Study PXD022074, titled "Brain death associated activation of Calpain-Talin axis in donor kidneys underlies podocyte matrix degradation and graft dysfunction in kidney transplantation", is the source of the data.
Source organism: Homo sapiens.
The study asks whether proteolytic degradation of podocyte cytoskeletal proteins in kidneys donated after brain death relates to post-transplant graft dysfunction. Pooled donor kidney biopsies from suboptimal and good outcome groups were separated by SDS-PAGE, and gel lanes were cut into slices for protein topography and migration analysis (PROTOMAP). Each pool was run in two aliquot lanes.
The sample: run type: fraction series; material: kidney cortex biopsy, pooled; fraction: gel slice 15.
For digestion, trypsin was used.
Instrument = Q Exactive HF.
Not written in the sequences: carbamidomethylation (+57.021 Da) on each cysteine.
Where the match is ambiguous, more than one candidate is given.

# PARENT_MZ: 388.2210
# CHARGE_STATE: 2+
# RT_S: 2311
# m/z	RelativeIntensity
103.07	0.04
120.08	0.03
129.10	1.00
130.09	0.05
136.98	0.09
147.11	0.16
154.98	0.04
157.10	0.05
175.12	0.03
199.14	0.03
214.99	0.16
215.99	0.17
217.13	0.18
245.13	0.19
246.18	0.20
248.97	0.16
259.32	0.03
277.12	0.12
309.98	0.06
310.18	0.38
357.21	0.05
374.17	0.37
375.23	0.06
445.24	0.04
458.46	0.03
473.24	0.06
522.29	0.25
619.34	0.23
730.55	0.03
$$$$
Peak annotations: y1 147.11; y2 246.18; y3 375.23; y4 522.29; y5 619.34; y5^2+ 310.18; b2 157.10; y1-NH3 130.09; y3-H2O 357.21; a2 129.10; internal-PF-CO 217.13; internal-PF 245.13; internal-FE 277.12; internal-PFE 374.17; internal-VPFE 473.24; imm(F) 120.08
Best match: GVPFEVK - 99%
PTMs: none
Precursor mass error: -0.2 ppm
Share of listed intensity explained: 79%
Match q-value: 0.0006
Source protein: Aminoacyl tRNA synthase complex-interacting multifunctional protein 1 (AIMP1, Q12904)
Protein's organism: Homo sapiens
Precursor neutral mass: 774.427 Da
Residues whose order the peaks leave open: G1-V2